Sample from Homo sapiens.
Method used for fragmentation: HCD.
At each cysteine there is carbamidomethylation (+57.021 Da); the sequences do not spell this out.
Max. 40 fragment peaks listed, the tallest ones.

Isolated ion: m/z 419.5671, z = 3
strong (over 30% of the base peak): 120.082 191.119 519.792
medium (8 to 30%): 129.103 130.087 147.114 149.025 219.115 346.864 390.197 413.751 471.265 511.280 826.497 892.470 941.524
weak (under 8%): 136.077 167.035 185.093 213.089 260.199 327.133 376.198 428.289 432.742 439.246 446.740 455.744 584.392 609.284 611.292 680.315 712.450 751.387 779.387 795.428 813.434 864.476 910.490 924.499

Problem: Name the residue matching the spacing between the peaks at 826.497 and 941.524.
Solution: Observed difference: 115.027. Matching residue: aspartate (D). Residue mass: 115.027.

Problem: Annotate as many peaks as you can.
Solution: {"147.114": "y1 +K", "260.199": "y2 +L", "428.289": "y4 +PA", "584.392": "y5 +R", "712.450": "y6 +Q", "826.497": "y7 +N", "413.751": "y7++", "941.524": "y8 +D", "471.265": "y8++", "519.792": "y9++ +P", "346.864": "y9+++", "219.115": "b2 +AF", "129.103": "y1-H2O", "130.087": "y1-NH3", "924.499": "y8-NH3", "511.280": "y9-NH3++", "191.119": "a2", "185.093": "internal PD-CO", "213.089": "internal PD", "327.133": "internal PDN", "611.292": "internal PDNQR", "120.082": "imm F"}

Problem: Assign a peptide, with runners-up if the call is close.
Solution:
1. AFPDNQRPALK, probability 99%